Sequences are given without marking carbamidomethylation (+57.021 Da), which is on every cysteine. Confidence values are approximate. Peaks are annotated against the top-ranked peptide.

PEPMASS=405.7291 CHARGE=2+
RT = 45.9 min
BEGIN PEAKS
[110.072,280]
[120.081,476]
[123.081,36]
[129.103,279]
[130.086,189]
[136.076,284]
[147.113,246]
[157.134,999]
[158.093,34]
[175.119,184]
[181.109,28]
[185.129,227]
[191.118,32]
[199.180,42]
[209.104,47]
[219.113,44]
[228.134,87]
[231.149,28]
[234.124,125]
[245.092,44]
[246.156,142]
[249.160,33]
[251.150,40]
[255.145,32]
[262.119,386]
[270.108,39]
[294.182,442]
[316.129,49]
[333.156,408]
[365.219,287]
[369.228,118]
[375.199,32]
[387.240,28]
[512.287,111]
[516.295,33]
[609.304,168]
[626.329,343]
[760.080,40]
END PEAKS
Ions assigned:
ion	m/z
imm(F)	120.081
y1-H2O	129.103
y1-NH3	130.086
y1	147.113
a2	157.134
b2	185.129
int FA-CO	191.118
int FA	219.113
int LN	228.134
int NF-CO	234.124
int NF	262.119
y2	294.182
int NFA	333.156
y3	365.219
y4	512.287
y5-NH3	609.304
y5	626.329
Candidate: ALNFAFK [0.90]
Mods: none; Precursor error: +0.1 ppm; Neutral mass: 809.444 Da

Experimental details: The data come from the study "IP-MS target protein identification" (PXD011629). Conditions of this sample: material: SDS-PAGE gel band of immunoprecipitate; treatment: immunoprecipitation with monoclonal antibody; extract: antibody pull-down, in-gel digest. The peptides result from digestion with trypsin. Fragmentation type: HCD.